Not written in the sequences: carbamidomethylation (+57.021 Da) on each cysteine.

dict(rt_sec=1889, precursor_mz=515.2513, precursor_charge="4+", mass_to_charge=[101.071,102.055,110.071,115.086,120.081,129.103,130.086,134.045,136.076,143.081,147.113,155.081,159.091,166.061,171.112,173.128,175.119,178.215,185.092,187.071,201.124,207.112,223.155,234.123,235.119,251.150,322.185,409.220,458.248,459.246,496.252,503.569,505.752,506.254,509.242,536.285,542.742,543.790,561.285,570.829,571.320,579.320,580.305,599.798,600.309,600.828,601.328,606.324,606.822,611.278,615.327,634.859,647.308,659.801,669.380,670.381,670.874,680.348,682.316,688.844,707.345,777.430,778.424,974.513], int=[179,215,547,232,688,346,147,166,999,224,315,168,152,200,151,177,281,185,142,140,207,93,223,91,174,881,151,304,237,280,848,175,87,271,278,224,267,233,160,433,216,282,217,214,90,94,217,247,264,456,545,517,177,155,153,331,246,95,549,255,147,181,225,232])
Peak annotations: y1+ at 175.119, y2+ at 322.185, y3+ at 409.220, y4+ at 496.252, y5+ at 611.278, y6+ at 682.316, y10++ at 542.742, b2+ at 143.081, b9+ at 974.513, b10++ at 536.285, b12++ at 615.327, b13++ at 688.844, b12-H2O++ at 606.324, a2+ at 115.086, int(PS) at 185.092, int(AD) at 187.071, int(HL-CO) at 223.155, int(PH) at 235.119, int(HL) at 251.150, int(HLAH) at 459.246, int(PHLAHL) at 669.380, imm H at 110.071, imm F at 120.081, imm Y at 136.076, b12-H2O++ M+1 at 606.822
Candidate: AAYPHLAHLPSAM(ox)ADSSFR [0.99]
Mods: oxidation on M13
Chemical formula: C91H136N26O27S
Theoretical neutral mass: 2056.9789 Da
Precursor mass error: -1.4 ppm
Share of listed intensity explained: 54%
Bond coverage: 10 of 18
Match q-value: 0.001
Precursor neutral mass: 2056.976 Da
Peptide ends: one end was not made by the enzyme

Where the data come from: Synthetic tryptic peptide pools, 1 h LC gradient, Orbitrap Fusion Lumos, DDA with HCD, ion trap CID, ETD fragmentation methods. Sample details: run type: standard; material: synthetic tryptic peptide pool. Method used for fragmentation: HCD. Origin: chemical peptide synthesis.